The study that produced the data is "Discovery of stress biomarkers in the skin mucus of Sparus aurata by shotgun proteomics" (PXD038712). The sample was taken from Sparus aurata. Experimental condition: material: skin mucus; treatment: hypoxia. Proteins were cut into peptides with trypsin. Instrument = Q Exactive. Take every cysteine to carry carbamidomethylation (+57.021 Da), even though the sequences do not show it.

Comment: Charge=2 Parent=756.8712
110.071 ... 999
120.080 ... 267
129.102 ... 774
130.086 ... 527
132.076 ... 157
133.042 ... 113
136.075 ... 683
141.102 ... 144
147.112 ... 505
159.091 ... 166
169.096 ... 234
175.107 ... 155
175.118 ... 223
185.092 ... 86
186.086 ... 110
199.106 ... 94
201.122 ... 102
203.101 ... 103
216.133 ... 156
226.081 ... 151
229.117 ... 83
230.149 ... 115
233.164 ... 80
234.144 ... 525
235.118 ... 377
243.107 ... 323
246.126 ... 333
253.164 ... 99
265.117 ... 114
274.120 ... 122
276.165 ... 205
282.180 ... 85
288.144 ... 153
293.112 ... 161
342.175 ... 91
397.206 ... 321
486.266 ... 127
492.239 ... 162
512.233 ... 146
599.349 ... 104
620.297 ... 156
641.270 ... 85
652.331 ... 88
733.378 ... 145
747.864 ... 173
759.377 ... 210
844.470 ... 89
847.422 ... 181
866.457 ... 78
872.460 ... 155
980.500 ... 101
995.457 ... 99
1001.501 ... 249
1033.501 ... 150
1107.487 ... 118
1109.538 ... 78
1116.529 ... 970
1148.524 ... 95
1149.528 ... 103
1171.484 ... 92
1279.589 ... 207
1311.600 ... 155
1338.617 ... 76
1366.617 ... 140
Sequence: LRSELCLEDYSK
Confidence: near certain
Mods: only the fixed ones | Formula: C64H105N17O23S | Calculated mass: 1511.7290 Da | Matched intensity: 47% | Bond coverage: 8 of 11 | Protein: Myosin-9 (MYH9, A0A671YDP7) | Location: 306-317 | Organism: Sparus aurata | Neutral mass: 1511.728 Da
Peak labels: 129.102 -> y1-H2O; 130.086 -> y1-NH3; 133.042 -> imm C(cam); 136.075 -> imm Y; 147.112 -> y1; 216.133 -> y2-H2O; 234.144 -> y2; 253.164 -> b2-NH3; 397.206 -> y3; 486.266 -> b4; 512.233 -> y4; 599.349 -> b5; 641.270 -> y5; 747.864 -> parent-H2O^2; 759.377 -> b6; 844.470 -> a7; 872.460 -> b7; 1001.501 -> b8; 1116.529 -> b9; 1279.589 -> b10; 1366.617 -> b11
Probably co-isolated: HPALTKPENEDWNLQSETR/3 at m/z 755.70, with 175.118 -> y1; 235.118 -> b2; 276.165 -> y2; 492.239 -> y4; 620.297 -> y5; 733.378 -> y6; 847.422 -> y7; 1033.501 -> y8; 1148.524 -> y9